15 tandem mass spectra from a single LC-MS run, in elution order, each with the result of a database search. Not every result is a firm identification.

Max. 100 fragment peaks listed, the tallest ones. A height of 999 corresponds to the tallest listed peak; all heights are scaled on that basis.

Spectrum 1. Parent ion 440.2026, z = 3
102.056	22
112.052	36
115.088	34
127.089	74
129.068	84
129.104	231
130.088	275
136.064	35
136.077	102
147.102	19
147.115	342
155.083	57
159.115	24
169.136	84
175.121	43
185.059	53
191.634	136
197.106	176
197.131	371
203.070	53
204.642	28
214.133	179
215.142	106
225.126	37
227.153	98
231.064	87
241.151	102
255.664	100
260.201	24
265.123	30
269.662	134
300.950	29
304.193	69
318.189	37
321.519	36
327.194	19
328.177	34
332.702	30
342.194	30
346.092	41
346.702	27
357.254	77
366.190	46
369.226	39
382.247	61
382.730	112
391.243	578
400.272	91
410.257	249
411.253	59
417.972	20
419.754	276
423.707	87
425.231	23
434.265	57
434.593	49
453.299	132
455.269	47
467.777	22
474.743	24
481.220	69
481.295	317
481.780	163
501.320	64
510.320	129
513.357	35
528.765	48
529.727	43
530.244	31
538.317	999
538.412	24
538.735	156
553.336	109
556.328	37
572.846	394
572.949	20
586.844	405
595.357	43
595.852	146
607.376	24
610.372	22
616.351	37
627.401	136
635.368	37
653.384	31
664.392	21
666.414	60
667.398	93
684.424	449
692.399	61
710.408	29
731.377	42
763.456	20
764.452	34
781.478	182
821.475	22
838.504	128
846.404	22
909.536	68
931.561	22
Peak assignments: {"175.121": "y1 +R", "400.272": "y3 +PK", "501.320": "y4 +T", "616.351": "y5 +D", "731.377": "y6 +D", "366.190": "y6²⁺", "846.404": "y7 +D", "423.707": "y7²⁺", "481.220": "y8²⁺ +D", "538.735": "y9²⁺ +D", "529.727": "y9-H2O²⁺", "225.126": "b2-H2O", "102.056": "a1", "215.142": "a2"}
Candidates:
* EIDDDDDTPKR, probability 90%
Precursor error: +13.3 ppm; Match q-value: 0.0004

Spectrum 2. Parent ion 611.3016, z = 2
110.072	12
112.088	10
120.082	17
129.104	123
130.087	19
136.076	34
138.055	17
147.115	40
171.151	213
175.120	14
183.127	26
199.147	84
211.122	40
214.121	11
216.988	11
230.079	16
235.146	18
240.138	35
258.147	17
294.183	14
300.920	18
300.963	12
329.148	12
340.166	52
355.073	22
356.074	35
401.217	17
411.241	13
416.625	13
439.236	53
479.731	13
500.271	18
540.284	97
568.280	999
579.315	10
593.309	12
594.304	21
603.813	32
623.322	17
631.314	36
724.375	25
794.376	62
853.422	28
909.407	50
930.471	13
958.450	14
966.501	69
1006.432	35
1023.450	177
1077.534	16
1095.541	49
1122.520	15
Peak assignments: {"147.115": "y1 +K", "631.314": "y6", "794.376": "y7 +Y", "909.407": "y8 +D", "1023.450": "y9 +N", "1122.520": "y10 +V", "199.147": "b2 +VV", "129.104": "y1-H2O", "130.087": "y1-NH3", "1006.432": "y9-NH3", "171.151": "a2", "329.148": "VND internal", "136.076": "immonium Y"}
Candidates:
* VVNDYN[-17.0265]ASQTK, probability 50%
* VVNDYNASQ[-17.0265]TK, probability 20%
Positional isomers that this scan does not fully resolve.

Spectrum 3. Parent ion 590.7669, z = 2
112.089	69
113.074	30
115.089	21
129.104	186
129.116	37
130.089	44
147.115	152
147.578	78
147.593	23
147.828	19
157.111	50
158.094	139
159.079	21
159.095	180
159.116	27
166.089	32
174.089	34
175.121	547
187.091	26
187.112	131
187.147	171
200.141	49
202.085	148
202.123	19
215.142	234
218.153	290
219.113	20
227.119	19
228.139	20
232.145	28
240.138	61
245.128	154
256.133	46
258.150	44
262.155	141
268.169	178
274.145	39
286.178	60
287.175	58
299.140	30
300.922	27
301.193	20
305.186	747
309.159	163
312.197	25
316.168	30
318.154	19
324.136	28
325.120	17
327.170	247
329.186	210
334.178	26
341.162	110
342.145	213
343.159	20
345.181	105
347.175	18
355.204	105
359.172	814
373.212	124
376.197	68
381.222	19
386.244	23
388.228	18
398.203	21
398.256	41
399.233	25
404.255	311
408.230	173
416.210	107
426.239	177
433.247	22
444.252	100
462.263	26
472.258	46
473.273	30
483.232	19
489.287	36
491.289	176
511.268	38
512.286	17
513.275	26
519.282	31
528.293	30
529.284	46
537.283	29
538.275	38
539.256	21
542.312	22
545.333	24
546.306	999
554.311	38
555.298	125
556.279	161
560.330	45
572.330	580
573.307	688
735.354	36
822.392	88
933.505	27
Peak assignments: {"147.115": "y1 +K", "404.255": "y4 +GVT", "519.282": "y5 +N[+0.9840]", "735.354": "y7 +SE", "822.392": "y8 +S", "129.104": "y1-H2O", "130.089": "y1-NH3", "386.244": "y4-H2O", "159.095": "immonium W"}
Candidates:
* DGWSSEN[+0.9840]GVTK, probability 40%

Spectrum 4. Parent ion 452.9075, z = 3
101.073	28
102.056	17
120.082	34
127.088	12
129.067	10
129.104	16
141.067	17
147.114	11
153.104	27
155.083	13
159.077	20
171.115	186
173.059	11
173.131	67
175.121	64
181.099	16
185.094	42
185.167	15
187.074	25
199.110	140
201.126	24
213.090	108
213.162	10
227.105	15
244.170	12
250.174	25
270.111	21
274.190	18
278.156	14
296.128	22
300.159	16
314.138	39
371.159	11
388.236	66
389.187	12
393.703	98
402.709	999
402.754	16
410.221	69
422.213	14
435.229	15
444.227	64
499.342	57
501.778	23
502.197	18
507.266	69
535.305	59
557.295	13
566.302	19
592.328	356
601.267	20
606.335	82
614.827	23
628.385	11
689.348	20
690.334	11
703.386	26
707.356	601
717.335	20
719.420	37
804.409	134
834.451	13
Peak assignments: {"175.121": "y1 +R", "499.342": "y4 +PVK", "250.174": "y4²⁺", "628.385": "y5 +E", "501.778": "y8²⁺ +GW[+31.9898]V", "566.302": "y9²⁺ +E", "614.827": "y10²⁺ +P", "410.221": "y10³⁺", "129.067": "b2 +GA", "557.295": "y9-H2O²⁺", "101.073": "a2", "102.056": "immonium E"}
Candidates:
* GAPEGW[+31.9898]VEPVKR, probability 40%

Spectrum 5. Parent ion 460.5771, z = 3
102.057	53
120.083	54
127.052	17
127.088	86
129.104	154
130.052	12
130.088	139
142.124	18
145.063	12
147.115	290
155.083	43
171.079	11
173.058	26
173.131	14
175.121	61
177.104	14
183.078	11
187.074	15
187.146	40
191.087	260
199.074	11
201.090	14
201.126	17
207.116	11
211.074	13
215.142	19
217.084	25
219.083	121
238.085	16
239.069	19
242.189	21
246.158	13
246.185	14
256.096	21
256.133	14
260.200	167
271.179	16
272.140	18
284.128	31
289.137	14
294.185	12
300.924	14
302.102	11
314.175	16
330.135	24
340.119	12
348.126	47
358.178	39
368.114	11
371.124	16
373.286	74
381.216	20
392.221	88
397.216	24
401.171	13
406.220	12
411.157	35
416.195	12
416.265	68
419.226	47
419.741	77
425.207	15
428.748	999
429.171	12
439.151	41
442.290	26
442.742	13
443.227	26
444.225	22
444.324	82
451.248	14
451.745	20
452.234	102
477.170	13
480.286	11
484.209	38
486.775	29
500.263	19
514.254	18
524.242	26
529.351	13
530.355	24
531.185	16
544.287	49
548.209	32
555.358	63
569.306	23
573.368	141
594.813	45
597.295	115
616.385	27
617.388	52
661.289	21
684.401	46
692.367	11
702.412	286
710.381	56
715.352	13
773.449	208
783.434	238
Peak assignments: none
Candidates: no reliable match

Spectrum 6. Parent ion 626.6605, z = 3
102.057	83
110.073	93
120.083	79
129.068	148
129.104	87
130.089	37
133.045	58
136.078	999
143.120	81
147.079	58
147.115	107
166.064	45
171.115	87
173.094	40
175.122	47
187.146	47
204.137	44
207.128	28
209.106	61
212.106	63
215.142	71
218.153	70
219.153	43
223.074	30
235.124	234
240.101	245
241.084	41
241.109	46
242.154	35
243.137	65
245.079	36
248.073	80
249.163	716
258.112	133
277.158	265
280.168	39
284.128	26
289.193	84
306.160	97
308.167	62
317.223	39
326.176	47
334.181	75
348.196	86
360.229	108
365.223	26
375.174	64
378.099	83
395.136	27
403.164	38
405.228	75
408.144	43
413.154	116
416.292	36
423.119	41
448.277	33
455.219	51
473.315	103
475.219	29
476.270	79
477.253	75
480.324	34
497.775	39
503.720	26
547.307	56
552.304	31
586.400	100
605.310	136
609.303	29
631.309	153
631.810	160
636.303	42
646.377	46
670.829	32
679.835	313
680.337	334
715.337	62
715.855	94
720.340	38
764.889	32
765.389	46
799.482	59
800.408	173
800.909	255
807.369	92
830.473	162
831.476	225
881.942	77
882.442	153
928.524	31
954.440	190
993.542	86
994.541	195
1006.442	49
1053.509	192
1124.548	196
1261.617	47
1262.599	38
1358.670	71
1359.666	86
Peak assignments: {"175.122": "y1 +R", "477.253": "y4 +STN", "605.310": "y5 +Q", "720.340": "y6 +D", "807.369": "y7 +S", "954.440": "y8 +F", "1053.509": "y9 +V", "1124.548": "y10 +A", "1261.617": "y11 +H", "631.309": "y11²⁺", "1358.670": "y12 +P", "679.835": "y12²⁺", "764.889": "y14²⁺ +VA", "800.408": "y15²⁺ +A", "881.942": "y16²⁺ +Y", "277.158": "b2 +IY", "348.196": "b3 +A", "670.829": "y12-H2O²⁺", "249.163": "a2", "242.154": "AVA internal", "306.160": "APH internal", "334.181": "YAV internal", "405.228": "VAPH internal", "552.304": "PHAVF internal", "110.073": "immonium H", "120.083": "immonium F", "136.078": "immonium Y", "631.810": "y11²⁺ 13C", "680.337": "y12²⁺ 13C", "765.389": "y14²⁺ 13C", "800.909": "y15²⁺ 13C", "882.442": "y16²⁺ 13C", "1359.666": "y12 13C"}
Candidates:
* IYAVAPHAVFSDQSTNR via the M+2 peak, probability 99%
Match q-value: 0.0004; From protein: Ribose-phosphate pyrophosphokinase (C122C_1796, A0A9Q3XTV1); Location: 246-262

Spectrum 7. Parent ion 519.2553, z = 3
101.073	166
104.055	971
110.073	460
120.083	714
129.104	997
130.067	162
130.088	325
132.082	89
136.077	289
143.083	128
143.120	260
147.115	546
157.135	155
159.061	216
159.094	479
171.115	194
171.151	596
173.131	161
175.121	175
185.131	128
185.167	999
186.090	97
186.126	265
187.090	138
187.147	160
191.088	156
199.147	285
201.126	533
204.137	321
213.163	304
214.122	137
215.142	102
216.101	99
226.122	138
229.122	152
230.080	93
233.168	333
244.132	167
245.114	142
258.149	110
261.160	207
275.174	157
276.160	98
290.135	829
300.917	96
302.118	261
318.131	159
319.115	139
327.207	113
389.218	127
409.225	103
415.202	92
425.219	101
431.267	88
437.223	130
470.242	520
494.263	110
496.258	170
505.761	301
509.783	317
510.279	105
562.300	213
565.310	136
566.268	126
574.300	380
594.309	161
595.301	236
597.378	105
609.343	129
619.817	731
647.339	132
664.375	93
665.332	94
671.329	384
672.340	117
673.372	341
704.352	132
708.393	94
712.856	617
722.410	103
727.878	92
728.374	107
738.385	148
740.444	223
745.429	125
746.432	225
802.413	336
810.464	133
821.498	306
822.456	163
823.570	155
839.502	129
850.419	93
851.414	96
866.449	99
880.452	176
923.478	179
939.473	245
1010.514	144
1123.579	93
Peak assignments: {"147.115": "y1 +K", "204.137": "y2 +G", "275.174": "y3 +A", "389.218": "y4 +N", "574.300": "y6 +GQ", "673.372": "y7 +V", "802.413": "y8 +E", "939.473": "y9 +H", "470.242": "y9²⁺", "1010.514": "y10 +A", "505.761": "y10²⁺", "562.300": "y11²⁺ +I", "619.817": "y12²⁺ +D", "712.856": "y13²⁺ +W", "318.131": "b2 +MW", "129.104": "y1-H2O", "130.088": "y1-NH3", "186.126": "y2-H2O", "258.149": "y3-NH3", "704.352": "y13-NH3²⁺", "290.135": "a2", "415.202": "WDI internal", "437.223": "DIAH internal", "101.073": "immonium Q", "104.055": "immonium M", "110.073": "immonium H", "159.094": "immonium W"}
Candidates:
* MWDIAHEVGQNAGK, probability 99%
Precursor error: +12.3 ppm; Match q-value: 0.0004

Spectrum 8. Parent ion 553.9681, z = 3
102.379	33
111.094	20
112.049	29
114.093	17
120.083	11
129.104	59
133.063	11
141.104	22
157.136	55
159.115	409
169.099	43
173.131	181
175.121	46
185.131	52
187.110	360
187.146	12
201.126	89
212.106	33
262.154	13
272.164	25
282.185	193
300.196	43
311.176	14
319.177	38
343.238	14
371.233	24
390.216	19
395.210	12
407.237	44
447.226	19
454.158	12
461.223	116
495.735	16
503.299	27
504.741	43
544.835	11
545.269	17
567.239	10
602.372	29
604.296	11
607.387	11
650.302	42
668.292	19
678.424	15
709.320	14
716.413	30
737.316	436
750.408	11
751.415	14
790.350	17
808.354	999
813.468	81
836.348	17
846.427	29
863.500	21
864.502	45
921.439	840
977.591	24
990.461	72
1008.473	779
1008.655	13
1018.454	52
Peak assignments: {"175.121": "y1 +R", "262.154": "y2 +S", "390.216": "y3 +Q", "503.299": "y4 +I", "602.372": "y5 +V", "716.413": "y6 +N", "813.468": "y7 +P", "407.237": "y7²⁺", "650.302": "b5", "846.427": "b7 +PV", "461.223": "b3-NH3"}
Candidates:
* KWYGDPVPNVIQSR via the M+1 peak, probability 90%
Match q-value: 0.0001; From protein: DNA polymerase III PolC-type (polC, A0A9Q3SYX5); Location: 833-846

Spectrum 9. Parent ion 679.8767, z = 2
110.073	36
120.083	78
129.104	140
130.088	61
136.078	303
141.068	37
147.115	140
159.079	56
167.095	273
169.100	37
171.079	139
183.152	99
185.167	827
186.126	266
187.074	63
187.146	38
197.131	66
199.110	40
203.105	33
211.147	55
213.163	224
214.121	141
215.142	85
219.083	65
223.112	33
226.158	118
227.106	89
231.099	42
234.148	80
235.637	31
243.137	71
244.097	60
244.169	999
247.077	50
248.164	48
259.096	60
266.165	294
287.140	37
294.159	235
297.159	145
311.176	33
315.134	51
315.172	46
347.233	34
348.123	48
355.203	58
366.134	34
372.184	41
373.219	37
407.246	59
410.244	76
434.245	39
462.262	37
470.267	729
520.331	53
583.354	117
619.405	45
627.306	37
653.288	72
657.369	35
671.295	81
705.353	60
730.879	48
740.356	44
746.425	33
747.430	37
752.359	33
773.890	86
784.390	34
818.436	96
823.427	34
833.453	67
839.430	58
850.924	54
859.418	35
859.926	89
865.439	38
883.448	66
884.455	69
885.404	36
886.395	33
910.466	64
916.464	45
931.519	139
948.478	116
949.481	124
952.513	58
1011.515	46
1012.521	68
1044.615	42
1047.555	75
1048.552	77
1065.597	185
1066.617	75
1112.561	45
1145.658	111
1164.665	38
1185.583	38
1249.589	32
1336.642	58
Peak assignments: {"147.115": "y1 +K", "234.148": "y2 +S", "347.233": "y3 +L", "462.262": "y4 +D", "740.356": "y6 +YD", "839.430": "y7 +V", "952.513": "y8 +I", "1065.597": "y9 +L", "1164.665": "y10 +V", "294.159": "b2 +[+57.0215]-HV", "407.246": "b3 +L", "520.331": "b4 +I", "619.405": "b5 +V", "1012.521": "b8 +YDD", "129.104": "y1-H2O", "130.088": "y1-NH3", "167.095": "a1", "266.165": "a2", "110.073": "immonium H", "136.078": "immonium Y"}
Candidates:
* [+57.0215]-HVLIVYDDLSK, probability 65%
* H[+57.0215]VLIVYDDLSK, probability 25%
Positional isomers that this scan does not fully resolve.

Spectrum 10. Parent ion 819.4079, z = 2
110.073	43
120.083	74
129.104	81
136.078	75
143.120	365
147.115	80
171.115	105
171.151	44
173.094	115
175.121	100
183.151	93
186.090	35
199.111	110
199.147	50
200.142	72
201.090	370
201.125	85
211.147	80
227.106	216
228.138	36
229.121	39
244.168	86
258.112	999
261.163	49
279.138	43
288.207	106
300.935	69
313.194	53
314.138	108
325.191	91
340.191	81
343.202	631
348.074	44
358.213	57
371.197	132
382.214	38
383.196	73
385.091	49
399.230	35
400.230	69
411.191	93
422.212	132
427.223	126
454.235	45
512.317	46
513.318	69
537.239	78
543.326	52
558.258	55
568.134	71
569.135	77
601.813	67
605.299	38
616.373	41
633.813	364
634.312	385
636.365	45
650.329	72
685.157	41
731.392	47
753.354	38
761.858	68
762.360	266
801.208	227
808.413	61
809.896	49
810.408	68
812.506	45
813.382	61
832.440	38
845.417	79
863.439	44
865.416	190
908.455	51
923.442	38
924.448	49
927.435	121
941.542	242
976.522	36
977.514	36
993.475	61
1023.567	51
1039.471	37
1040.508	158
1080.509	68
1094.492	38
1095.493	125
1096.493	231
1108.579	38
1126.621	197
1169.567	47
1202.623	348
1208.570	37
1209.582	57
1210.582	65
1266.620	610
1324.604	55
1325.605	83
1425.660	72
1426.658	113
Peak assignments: {"147.115": "y1 +K", "422.212": "y4 +GM[+15.9949]A", "537.239": "y5 +D", "650.329": "y6 +L", "927.435": "y8 +NY", "1169.567": "y10 +EI", "1266.620": "y11 +P", "633.813": "y11²⁺", "201.090": "b2 +AE", "258.112": "b3 +G", "371.197": "b4 +I", "129.104": "y1-H2O", "200.142": "y2-H2O", "201.125": "y2-NH3", "358.213": "y4-CH4SO", "863.439": "y8-CH4SO", "976.522": "y9-CH4SO", "1202.623": "y11-CH4SO", "601.813": "y11-CH4SO²⁺", "173.094": "a2", "343.202": "a4", "809.896": "p-H2O²⁺", "340.191": "IPE internal", "454.235": "PEIN internal", "136.078": "immonium Y", "634.312": "y11²⁺ 13C"}
Candidates:
* AEGIPEINYLDGM[+15.9949]AK via the M+1 peak, probability 99%
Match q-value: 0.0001

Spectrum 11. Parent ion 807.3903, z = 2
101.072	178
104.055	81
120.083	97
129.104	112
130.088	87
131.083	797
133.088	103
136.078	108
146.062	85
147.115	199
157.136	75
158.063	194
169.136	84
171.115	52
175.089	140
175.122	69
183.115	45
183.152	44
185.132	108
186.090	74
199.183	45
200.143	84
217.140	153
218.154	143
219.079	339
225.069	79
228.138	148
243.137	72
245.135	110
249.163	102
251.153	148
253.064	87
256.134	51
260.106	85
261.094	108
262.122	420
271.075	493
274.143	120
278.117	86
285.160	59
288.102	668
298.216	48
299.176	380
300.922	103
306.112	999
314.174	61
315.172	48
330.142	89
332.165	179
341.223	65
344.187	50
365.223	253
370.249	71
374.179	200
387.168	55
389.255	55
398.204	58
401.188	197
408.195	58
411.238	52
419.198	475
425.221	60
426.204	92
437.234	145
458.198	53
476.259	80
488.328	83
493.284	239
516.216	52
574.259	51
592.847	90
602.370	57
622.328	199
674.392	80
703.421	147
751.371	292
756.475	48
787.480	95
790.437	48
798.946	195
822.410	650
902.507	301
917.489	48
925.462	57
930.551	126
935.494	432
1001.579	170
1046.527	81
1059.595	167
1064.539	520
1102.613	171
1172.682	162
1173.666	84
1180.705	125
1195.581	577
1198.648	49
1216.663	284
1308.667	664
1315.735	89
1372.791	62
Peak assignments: {"147.115": "y1 +K", "218.154": "y2 +A", "365.223": "y3 +F", "493.284": "y4 +Q", "622.328": "y5 +E", "751.371": "y6 +E", "822.410": "y7 +A", "935.494": "y8 +L", "1064.539": "y9 +E", "1195.581": "y10 +M", "1308.667": "y11 +L", "306.112": "b2 +SW[+31.9898]", "419.198": "b3 +L", "129.104": "y1-H2O", "130.088": "y1-NH3", "200.143": "y2-H2O", "476.259": "y4-NH3", "917.489": "y8-H2O", "1046.527": "y9-H2O", "288.102": "b2-H2O", "401.188": "b3-H2O", "278.117": "a2", "157.136": "LA-CO internal", "185.132": "LA internal", "217.140": "LM-CO internal", "243.137": "EL internal", "245.135": "LM internal", "261.094": "ME internal", "314.174": "ELA internal", "332.165": "W[+31.9898]L internal", "374.179": "LME internal", "101.072": "immonium Q", "104.055": "immonium M", "120.083": "immonium F"}
Candidates:
* SW[+31.9898]LMELAEEQFAK, probability 90%
Precursor error: +13.5 ppm; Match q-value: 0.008; From protein: Decarboxylating 6-phosphogluconate dehydrogenase (gnd, A0AB35G114); Location: 219-231

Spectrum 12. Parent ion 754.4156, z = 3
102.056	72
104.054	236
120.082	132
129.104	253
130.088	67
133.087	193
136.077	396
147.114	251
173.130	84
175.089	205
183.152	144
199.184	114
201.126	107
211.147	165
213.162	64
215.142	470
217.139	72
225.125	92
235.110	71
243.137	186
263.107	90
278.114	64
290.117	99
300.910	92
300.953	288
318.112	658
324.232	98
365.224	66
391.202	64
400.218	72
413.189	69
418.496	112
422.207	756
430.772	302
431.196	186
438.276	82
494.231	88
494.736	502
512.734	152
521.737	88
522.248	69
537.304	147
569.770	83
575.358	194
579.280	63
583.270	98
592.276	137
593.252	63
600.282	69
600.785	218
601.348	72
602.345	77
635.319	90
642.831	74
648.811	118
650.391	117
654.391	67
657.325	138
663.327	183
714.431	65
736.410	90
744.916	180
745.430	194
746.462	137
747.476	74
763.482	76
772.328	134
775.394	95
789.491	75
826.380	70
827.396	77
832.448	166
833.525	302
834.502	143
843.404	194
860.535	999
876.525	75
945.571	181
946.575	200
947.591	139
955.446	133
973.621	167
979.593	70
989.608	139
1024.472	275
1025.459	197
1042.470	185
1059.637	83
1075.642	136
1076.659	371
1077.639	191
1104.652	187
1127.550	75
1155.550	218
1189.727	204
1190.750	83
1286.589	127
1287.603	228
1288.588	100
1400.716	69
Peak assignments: {"147.114": "y1 +K", "537.304": "y4 +NYL", "650.391": "y5 +I", "763.482": "y6 +L", "860.535": "y7 +P", "430.772": "y7²⁺", "973.621": "y8 +L", "1104.652": "y9 +M", "663.327": "b5", "826.380": "b6 +Y", "955.446": "b7 +E", "1042.470": "b8 +S", "521.737": "b8²⁺", "1155.550": "b9 +I", "1286.589": "b10 +M", "129.104": "y1-H2O", "130.088": "y1-NH3", "746.462": "y6-NH3", "1024.472": "b8-H2O", "1025.459": "b8-NH3", "512.734": "b8-H2O²⁺", "569.770": "b9-NH3²⁺", "324.232": "LPL internal", "391.202": "INY internal", "438.276": "PLIN internal", "102.056": "immonium E", "104.054": "immonium M", "136.077": "immonium Y", "1287.603": "b10 13C"}
Candidates:
* TRYNQYESIMLPLINYLK via the M+2 peak, probability 99%
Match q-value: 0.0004

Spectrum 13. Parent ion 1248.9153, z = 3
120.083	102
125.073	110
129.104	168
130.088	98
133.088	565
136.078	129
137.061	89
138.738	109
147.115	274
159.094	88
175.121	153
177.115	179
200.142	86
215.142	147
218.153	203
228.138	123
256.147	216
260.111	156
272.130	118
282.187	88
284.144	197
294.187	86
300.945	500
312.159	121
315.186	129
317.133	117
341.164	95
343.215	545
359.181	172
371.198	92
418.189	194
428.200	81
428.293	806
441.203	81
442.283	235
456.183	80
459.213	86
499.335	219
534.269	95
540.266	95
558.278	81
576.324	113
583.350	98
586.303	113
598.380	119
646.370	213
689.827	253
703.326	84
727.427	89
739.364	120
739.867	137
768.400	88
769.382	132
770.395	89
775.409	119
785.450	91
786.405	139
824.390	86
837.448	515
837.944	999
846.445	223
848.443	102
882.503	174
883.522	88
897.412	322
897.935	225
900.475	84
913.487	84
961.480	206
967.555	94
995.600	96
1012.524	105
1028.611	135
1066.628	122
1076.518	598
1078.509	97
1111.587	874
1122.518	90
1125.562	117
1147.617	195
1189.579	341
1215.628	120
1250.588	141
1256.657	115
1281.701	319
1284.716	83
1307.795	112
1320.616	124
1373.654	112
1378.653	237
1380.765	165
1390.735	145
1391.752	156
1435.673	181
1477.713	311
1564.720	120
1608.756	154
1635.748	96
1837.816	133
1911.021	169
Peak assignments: {"147.115": "y1 +K", "218.153": "y2 +A", "428.293": "y4 +PL", "499.335": "y5 +A", "646.370": "y6 +M[+15.9949]", "775.409": "y7 +E", "846.445": "y8 +A", "961.480": "y9 +D", "1076.518": "y10 +D", "1189.579": "y11 +L", "1320.616": "y12 +M", "1435.673": "y13 +D", "1564.720": "y14 +E", "1635.748": "y15 +A", "1837.816": "y17 +SD", "459.213": "b4", "558.278": "b5 +V", "1122.518": "b9", "1250.588": "b10 +Q", "1378.653": "b11 +Q", "689.827": "b11²⁺", "1477.713": "b12 +V", "739.364": "b12²⁺", "1608.756": "b13 +M", "897.412": "b15²⁺ +QG", "129.104": "y1-H2O", "130.088": "y1-NH3", "200.142": "y2-H2O", "586.303": "y11-H2O²⁺", "312.159": "b3-H2O", "441.203": "b4-H2O", "540.266": "b5-H2O", "703.326": "b6-H2O", "282.187": "APL internal", "317.133": "MQG internal", "359.181": "QVM internal", "136.078": "immonium Y", "739.867": "b12²⁺ 13C"}
Candidates:
* ETVEVYTHYQQVMQGISDAEDMLDDAEM[+15.9949]APLAK via the M+1 peak, probability 98%
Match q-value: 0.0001; From protein: Peptide chain release factor 1 (prfA, A0A9Q3SW75); Location: 46-78

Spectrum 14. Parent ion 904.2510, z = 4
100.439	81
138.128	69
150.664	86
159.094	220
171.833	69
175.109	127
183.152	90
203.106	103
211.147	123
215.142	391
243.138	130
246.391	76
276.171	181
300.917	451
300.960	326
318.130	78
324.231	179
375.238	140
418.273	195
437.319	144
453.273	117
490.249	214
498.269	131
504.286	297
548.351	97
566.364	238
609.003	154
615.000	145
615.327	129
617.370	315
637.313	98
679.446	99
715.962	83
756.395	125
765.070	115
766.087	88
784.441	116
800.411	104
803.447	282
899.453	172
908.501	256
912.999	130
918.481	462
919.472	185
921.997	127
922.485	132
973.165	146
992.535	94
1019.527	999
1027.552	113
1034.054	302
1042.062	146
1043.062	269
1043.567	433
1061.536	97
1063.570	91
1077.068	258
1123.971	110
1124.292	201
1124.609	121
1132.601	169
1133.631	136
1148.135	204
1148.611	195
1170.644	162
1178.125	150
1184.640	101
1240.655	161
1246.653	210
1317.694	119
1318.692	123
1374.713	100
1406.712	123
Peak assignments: {"276.171": "y2 +TR", "375.238": "y3 +V", "504.286": "y4 +E", "617.370": "y5 +L", "803.447": "y6 +W", "918.481": "y7 +D", "1019.527": "y8 +T", "1132.601": "y9 +L", "1246.653": "y10 +N", "1317.694": "y11 +A", "243.138": "b2 +EL", "453.273": "b4 +PL", "566.364": "b5 +L", "679.446": "b6 +L", "1043.062": "b20²⁺", "1148.135": "b22²⁺ +PL", "1240.655": "b24²⁺ +AN", "615.327": "y10-NH3²⁺", "548.351": "b5-H2O", "1034.054": "b20-H2O²⁺", "215.142": "a2", "183.152": "LP-CO internal", "211.147": "LP internal", "324.231": "LPL internal", "437.319": "LPLL internal", "159.094": "immonium W", "1043.567": "b20²⁺ 13C", "1318.692": "y11 13C"}
Candidates:
* ELPLLLPHATELRPSGSGESPLANLTDWLEVTR via the M+2 peak, probability 90%
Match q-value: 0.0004

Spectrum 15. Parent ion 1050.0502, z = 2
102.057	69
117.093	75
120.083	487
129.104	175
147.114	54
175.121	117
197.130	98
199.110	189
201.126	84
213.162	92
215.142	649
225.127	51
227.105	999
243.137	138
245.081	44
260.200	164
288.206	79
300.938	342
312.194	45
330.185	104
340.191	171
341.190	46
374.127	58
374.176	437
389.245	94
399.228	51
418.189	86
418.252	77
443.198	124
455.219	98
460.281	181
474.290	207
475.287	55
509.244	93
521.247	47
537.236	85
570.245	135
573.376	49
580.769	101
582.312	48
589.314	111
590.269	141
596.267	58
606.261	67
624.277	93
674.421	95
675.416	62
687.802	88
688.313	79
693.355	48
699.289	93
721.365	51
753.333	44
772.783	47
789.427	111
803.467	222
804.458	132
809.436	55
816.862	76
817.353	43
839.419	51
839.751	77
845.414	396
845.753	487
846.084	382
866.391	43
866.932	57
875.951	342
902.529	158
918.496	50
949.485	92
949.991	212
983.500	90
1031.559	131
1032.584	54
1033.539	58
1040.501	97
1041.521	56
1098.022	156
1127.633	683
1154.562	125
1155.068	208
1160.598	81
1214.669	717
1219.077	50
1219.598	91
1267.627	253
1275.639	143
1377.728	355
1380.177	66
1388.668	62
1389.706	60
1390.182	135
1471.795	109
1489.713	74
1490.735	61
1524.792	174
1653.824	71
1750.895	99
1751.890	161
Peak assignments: {"175.121": "y1 +R", "288.206": "y2 +L", "474.290": "y3 +W", "589.314": "y4 +D", "789.427": "y6 +TV", "1127.633": "y9 +PLQ", "1214.669": "y10 +S", "1377.728": "y11 +Y", "1524.792": "y12 +F", "1653.824": "y13 +E", "1750.895": "y14 +P", "875.951": "y14²⁺", "949.485": "y15²⁺ +F", "201.126": "b2 +LS", "721.365": "b6", "866.932": "y14-H2O²⁺", "330.185": "b3-H2O", "374.176": "FPE internal", "521.247": "FPEF internal", "537.236": "PEFY internal", "102.057": "immonium E", "120.083": "immonium F", "949.991": "y15²⁺ 13C", "1751.890": "y14 13C"}
Candidates:
* LSFPEFYSPLQTVDWLR via the M+1 peak, probability 99%
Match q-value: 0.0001; From protein: Protein DltD (C122C_0444, A0ABP2B599); Location: 142-158

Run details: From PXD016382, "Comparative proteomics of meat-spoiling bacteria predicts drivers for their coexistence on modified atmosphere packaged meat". Proteolytic enzyme: trypsin. Fragmentation was carried out by HCD, with Q Exactive HF-X as the instrument.